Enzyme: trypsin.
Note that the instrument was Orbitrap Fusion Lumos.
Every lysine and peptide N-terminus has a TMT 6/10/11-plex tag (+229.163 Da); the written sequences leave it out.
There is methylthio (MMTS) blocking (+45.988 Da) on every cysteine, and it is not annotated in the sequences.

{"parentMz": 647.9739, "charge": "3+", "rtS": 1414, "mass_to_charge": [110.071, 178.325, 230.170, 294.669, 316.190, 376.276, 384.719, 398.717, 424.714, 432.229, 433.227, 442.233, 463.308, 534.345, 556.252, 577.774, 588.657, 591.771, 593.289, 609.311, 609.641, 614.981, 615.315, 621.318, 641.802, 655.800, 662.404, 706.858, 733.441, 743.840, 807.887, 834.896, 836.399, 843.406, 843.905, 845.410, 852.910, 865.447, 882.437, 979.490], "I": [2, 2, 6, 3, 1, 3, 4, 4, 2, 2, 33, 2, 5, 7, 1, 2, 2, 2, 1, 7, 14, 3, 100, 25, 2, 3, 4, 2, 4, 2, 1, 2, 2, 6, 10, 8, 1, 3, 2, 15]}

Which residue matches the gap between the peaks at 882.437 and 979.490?
The spacing of 97.053 matches proline (P), whose residue mass is 97.053.

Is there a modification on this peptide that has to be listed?
Yes, it has phosphorylation on S6.

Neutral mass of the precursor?
Neutral mass: 1940.900 Da; formula: (m/z − 1.00728) × 3.

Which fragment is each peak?
y1 +K 376.276, y2 +S 463.308, y3 +A 534.345, y4 +Q 662.404, y5 +A 733.441, y6 +C 882.437, y7 +P 979.490, b2 +SD 432.229, b3^2 +R 294.669, b5^2 +AH 398.717, y9-H3PO4^2 593.289, y11-H3PO4^2 706.858, b6-H3PO4 865.447, b6-H3PO4^2 433.227, b8-H3PO4^2 556.252, b9-H3PO4^2 591.771, b10-H3PO4^2 655.800, parent-H3PO4^3 615.315, imm. H 110.071, tag ion 230.170

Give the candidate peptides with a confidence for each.
SDRAHS[+79.9663]PCAQASK
Posterior probability: 0.99

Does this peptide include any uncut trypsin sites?
1, namely after R3.

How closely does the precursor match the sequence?
By calculation the m/z is 647.9741, which means an error of -0.3 ppm.